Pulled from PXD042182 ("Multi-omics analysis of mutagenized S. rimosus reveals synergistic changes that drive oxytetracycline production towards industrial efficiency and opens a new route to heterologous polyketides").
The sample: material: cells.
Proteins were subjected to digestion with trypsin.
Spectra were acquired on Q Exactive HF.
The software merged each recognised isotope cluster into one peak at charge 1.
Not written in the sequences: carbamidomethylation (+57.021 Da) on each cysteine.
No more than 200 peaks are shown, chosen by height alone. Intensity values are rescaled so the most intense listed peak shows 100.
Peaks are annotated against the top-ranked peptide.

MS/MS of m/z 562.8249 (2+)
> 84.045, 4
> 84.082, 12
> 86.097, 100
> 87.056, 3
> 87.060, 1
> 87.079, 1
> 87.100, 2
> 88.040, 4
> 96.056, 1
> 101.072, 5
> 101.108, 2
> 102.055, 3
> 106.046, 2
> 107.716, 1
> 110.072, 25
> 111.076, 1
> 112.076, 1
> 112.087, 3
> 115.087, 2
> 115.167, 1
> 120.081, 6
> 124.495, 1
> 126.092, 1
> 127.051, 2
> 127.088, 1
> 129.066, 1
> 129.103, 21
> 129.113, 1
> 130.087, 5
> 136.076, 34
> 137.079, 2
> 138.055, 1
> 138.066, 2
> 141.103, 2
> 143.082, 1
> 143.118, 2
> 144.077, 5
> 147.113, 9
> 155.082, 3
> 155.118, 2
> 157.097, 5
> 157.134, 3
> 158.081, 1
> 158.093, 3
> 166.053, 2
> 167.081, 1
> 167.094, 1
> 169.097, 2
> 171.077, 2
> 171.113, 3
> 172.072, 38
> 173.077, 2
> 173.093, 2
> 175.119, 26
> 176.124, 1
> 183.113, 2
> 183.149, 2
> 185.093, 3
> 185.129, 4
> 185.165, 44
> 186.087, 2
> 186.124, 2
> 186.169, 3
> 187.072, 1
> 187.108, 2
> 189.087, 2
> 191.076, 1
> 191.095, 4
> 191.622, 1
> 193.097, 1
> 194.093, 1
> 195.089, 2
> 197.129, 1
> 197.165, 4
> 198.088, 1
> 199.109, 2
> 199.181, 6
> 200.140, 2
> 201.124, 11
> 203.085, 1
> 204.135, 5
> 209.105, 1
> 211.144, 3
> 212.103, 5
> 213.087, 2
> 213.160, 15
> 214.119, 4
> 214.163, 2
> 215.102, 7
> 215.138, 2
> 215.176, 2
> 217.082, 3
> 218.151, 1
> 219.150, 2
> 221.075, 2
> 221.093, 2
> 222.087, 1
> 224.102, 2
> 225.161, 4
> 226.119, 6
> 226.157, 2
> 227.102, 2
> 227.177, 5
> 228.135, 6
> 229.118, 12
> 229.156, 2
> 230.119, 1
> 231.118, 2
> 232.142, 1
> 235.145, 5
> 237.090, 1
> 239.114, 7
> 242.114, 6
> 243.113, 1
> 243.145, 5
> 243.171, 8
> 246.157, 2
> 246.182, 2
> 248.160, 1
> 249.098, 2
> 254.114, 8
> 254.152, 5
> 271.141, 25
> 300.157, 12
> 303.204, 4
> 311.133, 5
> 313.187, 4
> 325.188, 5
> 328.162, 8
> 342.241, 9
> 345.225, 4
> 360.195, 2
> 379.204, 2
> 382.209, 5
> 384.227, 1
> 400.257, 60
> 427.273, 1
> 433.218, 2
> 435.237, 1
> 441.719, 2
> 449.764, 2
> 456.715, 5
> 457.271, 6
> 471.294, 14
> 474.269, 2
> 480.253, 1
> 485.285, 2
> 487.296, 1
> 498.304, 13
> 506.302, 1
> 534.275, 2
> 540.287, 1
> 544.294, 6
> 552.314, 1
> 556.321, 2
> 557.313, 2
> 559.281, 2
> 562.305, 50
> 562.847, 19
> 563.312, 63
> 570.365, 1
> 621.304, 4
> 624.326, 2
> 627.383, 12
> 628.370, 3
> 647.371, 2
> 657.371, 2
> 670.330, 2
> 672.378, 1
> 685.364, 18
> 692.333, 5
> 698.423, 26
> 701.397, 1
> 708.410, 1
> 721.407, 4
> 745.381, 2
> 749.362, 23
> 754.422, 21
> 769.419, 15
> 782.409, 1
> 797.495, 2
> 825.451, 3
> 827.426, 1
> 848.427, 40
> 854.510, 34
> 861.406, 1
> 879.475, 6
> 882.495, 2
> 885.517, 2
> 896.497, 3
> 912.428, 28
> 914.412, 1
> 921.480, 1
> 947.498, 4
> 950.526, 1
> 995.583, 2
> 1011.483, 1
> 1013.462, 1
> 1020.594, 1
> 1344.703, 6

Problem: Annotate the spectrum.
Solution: imm(K-NH3) at 84.082, a(1) at 87.056, imm(K) at 101.108, y(1)-H2O at 129.103, y(1)-NH3 at 130.087, a(2) at 144.077, y(1) at 147.113, b(2) at 172.072, b(2) iso1 at 173.077, int(GVG) at 214.119, int(APG) at 226.119, int(GVA) at 228.135, y(2)-NH3 at 229.156, a(3) at 243.145, y(2) at 246.182, b(3)-NH3 at 254.114, int(PGV) at 254.152, b(3) at 271.141, y(3) at 303.204, b(4)-NH3 at 311.133, int(GVGV) at 313.187, int(GVAP) at 325.188, b(4) at 328.162, y(4) at 400.257, y(5) at 471.294, b(6)-H2O at 480.253, y(6) at 570.365, y(7) at 627.383, y(8) at 698.423, y(9) at 797.495, y(10) at 854.510, b(11) at 879.475

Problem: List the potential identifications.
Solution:
#1 NGVGVAGVAPGVK (confident)

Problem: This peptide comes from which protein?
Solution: Thermophilic serine proteinase (SRIMR7_31970, A0ABY3Z8Z8), residues 245 to 257.

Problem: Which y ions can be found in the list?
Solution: y1, y2, y3, y4, y5, y6, y7, y8, y9 and y10.